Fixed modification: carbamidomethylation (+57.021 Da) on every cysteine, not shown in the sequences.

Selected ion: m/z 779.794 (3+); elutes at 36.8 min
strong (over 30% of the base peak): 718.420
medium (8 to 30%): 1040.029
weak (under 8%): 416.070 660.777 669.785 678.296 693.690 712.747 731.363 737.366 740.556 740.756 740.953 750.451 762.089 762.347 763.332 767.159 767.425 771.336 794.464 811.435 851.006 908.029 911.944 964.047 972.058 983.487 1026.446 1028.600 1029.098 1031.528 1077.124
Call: ALPLQNIPVGTVVHNIELKPGK
Confidence: probable, 90%
Alternative assignments: none found
Modified residues: none | Theoretical neutral mass: 2336.3580 Da | Explained intensity: 72% | Cleavages seen: 6 of 21 | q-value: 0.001 | From protein: Large ribosomal subunit protein uL2 (rplB, P60431) | Position in protein: 129-150 | Species: Staphylococcus aureus | Neutral mass: 2336.360 Da | Specificity: one end was not made by the enzyme | Residues the ladder does not order: A1-L2, P8-K22
Peak annotations: y20³⁺ (718.42), b7 (750.45), y15²⁺ (794.46), y16²⁺ (851.01), y17²⁺ (908.03), y18²⁺ (972.06), y19²⁺ (1028.60), y19²⁺ M+1 (1029.10), y20²⁺ (1077.12)

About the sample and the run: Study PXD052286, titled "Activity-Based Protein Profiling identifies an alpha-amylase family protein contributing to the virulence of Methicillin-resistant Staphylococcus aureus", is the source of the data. Source species: Staphylococcus aureus. Recorded for this sample: strain: USA300 JE2; material: cells; medium: tryptic soy agar with 100 mM MgCl2; time: 24 h growth; extract: streptavidin enrichment of probe-labelled proteins. The peptides result from digestion with trypsin. Data were collected with CID fragmentation on LTQ Orbitrap.